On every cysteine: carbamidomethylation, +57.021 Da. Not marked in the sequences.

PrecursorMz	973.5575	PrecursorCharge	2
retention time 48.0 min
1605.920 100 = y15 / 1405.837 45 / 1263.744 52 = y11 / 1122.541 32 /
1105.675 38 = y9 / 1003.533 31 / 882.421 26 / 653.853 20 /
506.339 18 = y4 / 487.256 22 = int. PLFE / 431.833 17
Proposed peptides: {"QLVAEAAGTPLFEIFVIK": 0.60, "another sequence or form": 0.40}
Measured neutral mass: 1945.100 Da

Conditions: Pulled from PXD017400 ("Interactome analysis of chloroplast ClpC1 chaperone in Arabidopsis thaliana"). Source species: Arabidopsis thaliana. The sample: material: rosette leaf, StrepTactin affinity eluate. Digestion of the proteins employed trypsin. Acquired on Q Exactive.